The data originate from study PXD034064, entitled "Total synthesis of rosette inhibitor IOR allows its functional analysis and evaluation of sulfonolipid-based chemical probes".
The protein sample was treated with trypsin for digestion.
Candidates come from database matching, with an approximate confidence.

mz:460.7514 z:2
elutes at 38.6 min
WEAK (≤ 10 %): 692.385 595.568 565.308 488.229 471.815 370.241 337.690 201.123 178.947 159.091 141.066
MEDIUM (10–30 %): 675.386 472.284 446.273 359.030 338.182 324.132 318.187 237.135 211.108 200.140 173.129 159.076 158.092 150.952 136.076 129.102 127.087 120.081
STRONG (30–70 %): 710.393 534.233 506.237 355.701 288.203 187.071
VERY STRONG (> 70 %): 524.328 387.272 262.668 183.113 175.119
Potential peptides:
- [Gln->pyro-Glu]-QVGEHVLR	confident
Formula: C40H65N13O12; Theoretical neutral mass: 919.4876 Da; Precursor mass error: +0.7 ppm; Share of listed intensity explained: 74%; Backbone bonds with an ion: 5 of 7; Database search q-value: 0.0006; Observed mass: 919.488 Da; Residues the ladder does not order: Q1-V2, G3-E4
Peak annotations: 158.092 -> y1-NH3+, 159.076 -> internal-GE-CO, 175.119 -> y1+, 183.113 -> a2+, 187.071 -> internal-GE, 211.108 -> b2+, 237.135 -> internal-HV, 262.668 -> y4++, 288.203 -> y2+, 318.187 -> y5-H2O++, 324.132 -> internal-GEH, 355.701 -> y6++, 370.241 -> y3-NH3+, 387.272 -> y3+, 506.237 -> a5+, 524.328 -> y4+, 534.233 -> b5+, 692.385 -> y6-H2O+, 710.393 -> y6+